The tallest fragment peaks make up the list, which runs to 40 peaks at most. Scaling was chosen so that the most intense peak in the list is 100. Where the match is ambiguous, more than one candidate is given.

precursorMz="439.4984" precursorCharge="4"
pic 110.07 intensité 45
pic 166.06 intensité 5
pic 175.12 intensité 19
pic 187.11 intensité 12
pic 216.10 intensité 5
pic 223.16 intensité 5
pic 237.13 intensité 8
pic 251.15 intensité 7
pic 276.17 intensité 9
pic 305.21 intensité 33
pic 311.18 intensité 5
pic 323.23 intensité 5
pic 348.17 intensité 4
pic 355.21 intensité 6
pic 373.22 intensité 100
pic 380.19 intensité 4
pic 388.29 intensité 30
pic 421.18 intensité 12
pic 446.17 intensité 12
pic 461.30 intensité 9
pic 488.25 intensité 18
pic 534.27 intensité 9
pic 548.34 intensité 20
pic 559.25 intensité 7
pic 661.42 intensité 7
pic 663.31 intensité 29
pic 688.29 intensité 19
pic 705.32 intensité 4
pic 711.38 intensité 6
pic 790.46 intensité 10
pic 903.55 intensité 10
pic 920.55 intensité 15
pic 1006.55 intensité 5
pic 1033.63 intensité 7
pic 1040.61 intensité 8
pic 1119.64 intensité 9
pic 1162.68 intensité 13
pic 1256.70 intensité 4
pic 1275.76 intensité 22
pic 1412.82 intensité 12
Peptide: NEVHLEIK[TMTpro]DPTR
Posterior probability: 99%
Other contenders: none
Mass error: -0.1 ppm
Matched intensity: 67%
Backbone bonds with an ion: 9 of 11
Precursor neutral mass: 1753.964 Da
Assigned peaks:
m/z 175.12: y1
m/z 276.17: y2
m/z 373.22: y3
m/z 187.11: y3^2
m/z 488.25: y4
m/z 920.55: y5
m/z 1033.63: y6
m/z 1162.68: y7
m/z 1275.76: y8
m/z 1412.82: y9
m/z 355.21: y3-H2O
m/z 705.32: b6-NH3
m/z 216.10: a2
m/z 223.16: int. HL-CO
m/z 237.13: int. VH
m/z 251.15: int. HL
m/z 380.19: int. HLE
m/z 548.34: int. K[TMTpro]D
m/z 661.42: int. IK[TMTpro]D
m/z 790.46: int. EIK[TMTpro]D
m/z 110.07: H immonium
m/z 305.21: tag ion

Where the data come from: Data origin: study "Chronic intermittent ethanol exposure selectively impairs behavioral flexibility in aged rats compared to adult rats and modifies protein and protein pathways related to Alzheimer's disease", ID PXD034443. The sample originates from Rattus norvegicus. Experimental condition: material: hippocampus; time: young adult (8 weeks old at start); tmt mix: ethanol gavage and water gavage rats; fraction: 14. The protein sample was treated with trypsin for digestion. Measured on Q Exactive HF.